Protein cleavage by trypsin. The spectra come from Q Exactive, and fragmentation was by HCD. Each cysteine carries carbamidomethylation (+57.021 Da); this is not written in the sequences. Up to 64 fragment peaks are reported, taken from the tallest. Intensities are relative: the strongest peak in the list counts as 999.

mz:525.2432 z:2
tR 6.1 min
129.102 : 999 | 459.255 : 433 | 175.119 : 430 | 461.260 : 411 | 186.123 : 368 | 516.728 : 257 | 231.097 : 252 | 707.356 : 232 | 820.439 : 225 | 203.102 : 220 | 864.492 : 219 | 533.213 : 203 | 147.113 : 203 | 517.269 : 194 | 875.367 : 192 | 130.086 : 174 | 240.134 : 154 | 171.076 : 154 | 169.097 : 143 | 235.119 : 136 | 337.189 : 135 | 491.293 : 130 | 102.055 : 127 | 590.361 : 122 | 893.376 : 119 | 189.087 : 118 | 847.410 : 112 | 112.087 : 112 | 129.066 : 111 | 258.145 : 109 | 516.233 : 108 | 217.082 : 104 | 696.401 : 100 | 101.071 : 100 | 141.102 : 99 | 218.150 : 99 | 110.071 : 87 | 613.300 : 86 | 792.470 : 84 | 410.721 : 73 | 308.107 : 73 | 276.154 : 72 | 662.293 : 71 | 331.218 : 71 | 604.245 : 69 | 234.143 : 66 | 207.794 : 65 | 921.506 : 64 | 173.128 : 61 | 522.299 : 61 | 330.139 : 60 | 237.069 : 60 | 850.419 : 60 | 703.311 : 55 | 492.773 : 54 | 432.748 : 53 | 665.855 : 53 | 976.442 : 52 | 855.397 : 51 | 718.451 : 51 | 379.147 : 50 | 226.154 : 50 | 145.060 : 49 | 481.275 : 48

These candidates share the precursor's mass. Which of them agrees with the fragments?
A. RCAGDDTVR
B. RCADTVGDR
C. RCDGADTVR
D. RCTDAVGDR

It's D: RCTDAVGDR. Ion types: b and y; matched: 3 for A, 5 for B, 3 for C and 7 for D.

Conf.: 0.98
Interpreted peaks: 175.119 y1+, 517.269 y5+, 893.376 y8+, 533.213 b4+, 604.245 b5+, 703.311 b6+, 875.367 b8+, 330.139 y3-NH3+, 516.233 precursor-H2O++, 516.728 precursor-NH3++, 112.087 imm R-NH3